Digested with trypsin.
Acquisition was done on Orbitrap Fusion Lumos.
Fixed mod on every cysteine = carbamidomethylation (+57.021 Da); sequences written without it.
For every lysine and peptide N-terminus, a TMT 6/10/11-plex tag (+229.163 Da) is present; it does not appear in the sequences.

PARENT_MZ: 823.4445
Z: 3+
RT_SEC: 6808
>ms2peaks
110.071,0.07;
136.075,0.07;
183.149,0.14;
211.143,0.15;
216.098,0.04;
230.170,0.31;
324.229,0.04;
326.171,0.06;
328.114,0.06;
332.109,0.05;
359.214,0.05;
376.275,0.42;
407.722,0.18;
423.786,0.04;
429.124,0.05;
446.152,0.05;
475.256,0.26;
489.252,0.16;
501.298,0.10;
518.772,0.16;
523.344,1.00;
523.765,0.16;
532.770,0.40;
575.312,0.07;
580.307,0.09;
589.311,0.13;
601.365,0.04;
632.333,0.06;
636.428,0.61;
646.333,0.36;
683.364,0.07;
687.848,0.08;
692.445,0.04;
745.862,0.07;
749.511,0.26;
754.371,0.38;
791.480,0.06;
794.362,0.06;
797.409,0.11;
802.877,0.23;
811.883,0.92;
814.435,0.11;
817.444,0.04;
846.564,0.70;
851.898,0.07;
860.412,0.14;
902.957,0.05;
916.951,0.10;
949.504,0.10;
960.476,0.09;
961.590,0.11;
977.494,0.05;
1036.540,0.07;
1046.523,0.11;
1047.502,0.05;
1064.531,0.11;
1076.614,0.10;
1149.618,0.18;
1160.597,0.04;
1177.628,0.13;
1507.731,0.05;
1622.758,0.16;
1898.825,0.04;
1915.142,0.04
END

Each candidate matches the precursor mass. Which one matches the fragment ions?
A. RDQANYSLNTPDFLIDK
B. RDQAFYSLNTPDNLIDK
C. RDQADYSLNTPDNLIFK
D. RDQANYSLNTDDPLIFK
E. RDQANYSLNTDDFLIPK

D; RDQANYSLNTDDPLIFK. Matches (b and y ions) = 12 for A, 2 for B, 8 for C, 23 for D and 19 for E.

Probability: 99%
Assigned peaks: 376.275 is y1+; 523.344 is y2+; 636.428 is y3+; 749.511 is y4+; 846.564 is y5+; 423.786 is y5++; 961.590 is y6+; 1076.614 is y7+; 501.298 is b2+; 814.435 is b5+; 407.722 is b5++; 977.494 is b6+; 489.252 is b6++; 1064.531 is b7+; 532.770 is b7++; 589.311 is b8++; 646.333 is b9++; 1507.731 is b11+; 754.371 is b11++; 1622.758 is b12+; 811.883 is b12++; 860.412 is b13++; 916.951 is b14++; 683.364 is b4-NH3+; 797.409 is b5-NH3+; 960.476 is b6-NH3+; 1046.523 is b7-H2O+; 1047.502 is b7-NH3+; 523.765 is b7-H2O++; 1160.597 is b8-NH3+; 580.307 is b8-H2O++; 687.848 is b10-H2O++; 745.862 is b11-NH3++; 802.877 is b12-H2O++; 851.898 is b13-NH3++; 601.365 is a3+; 949.504 is a6+; 1036.540 is a7+; 817.444 is parent-H2O+++; 183.149 is internal PL-CO; 211.143 is internal PL; 216.098 is internal NT; 324.229 is internal PLI; 326.171 is internal DPL; 328.114 is internal DDP; 332.109 is internal TDD; 446.152 is internal NTDD; 136.075 is Imm-Y; 230.170 is intact tag